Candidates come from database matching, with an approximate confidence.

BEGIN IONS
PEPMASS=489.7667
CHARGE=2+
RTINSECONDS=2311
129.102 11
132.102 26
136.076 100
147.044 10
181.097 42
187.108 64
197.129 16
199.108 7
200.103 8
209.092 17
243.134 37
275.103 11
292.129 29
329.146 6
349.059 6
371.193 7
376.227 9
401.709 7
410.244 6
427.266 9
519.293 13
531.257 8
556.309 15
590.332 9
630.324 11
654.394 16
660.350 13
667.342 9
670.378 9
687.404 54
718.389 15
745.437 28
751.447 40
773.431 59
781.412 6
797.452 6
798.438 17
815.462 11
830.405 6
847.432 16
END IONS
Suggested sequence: YQKVAQEI (strong); alternatively YQGLKQEL (very weak)
Formula: C44H71N11O14
Calculated monoisotopic mass: 977.5182 Da
Error: +0.7 ppm
Intensity explained: 49%
Cleavages seen: 6 of 7
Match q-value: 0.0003
Protein match: Engulfment and cell motility protein 1 (ELMO1, Q92556)
Location: 216-223
Organism: Homo sapiens
Neutral mass: 977.519 Da
Order taken from the database: K3-V4
Matched peaks under the best match:
  132.102 y1
  136.076 imm(Y)
  200.103 int. AQ
  243.134 y2-18
  275.103 b2-17
  292.129 b2
  329.146 int. AQE
  371.193 y3-18
  427.266 int. QKVA
  519.293 b4
  590.332 b5
  670.378 y6-17
  687.404 y6
  718.389 b6
  797.452 y7-18
  798.438 y7-17
  815.462 y7
  830.405 b7-17
  847.432 b7

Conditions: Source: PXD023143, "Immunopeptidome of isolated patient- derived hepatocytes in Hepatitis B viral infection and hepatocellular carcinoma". Sampled organism(s): Homo sapiens. Conditions of this sample: extract: HLA-I bound peptides (immunoprecipitation). These peptides were analyzed without prior protease digestion. Peptides were fragmented with HCD and the spectra were recorded on Orbitrap Fusion Lumos.